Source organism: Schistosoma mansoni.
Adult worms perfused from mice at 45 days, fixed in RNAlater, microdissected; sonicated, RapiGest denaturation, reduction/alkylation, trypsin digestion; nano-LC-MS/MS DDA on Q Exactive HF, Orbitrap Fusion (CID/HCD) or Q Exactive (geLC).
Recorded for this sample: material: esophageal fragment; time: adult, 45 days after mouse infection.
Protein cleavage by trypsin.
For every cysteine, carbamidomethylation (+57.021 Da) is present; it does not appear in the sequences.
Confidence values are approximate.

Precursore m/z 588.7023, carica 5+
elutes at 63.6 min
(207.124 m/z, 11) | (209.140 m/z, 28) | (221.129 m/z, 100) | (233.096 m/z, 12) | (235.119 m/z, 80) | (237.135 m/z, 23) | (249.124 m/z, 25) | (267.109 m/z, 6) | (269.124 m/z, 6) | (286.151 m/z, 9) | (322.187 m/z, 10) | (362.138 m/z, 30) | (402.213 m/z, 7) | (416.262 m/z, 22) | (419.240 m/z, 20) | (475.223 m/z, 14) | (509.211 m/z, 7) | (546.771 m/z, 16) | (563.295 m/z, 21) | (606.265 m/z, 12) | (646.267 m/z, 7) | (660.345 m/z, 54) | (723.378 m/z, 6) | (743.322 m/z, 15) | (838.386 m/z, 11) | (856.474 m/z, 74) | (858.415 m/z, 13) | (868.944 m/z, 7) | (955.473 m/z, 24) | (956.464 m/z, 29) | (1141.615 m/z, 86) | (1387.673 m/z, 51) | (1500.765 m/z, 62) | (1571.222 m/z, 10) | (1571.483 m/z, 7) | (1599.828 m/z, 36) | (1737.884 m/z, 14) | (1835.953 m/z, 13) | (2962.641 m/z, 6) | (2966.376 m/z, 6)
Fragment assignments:
mz,ion
207.12,internal-PH-CO
209.14,internal-VH-CO
221.13,a2
235.12,internal-PH
237.14,internal-VH
249.12,b2
267.11,internal-HE
286.15,internal-ER
322.19,y2
402.21,y3-NH3
419.24,y3
563.30,y5
606.27,internal-PHENGA
660.35,y6
856.47,y8
868.94,y15^2+
1141.62,y10
1387.67,y12
1500.77,y13
1599.83,y14
1835.95,y16
Ranking:
#1 FTPHENGAHLVHVLMDERPVPGSPFR (0.90)
Calculated mass: 2938.4661 Da
Mass error: +3.1 ppm
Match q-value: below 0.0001
Observed mass: 2938.475 Da
Residues the ladder does not order: F1-T2, P3-L10, M15-D16, E17-R18, P19-V20, G22-S23, F25-R26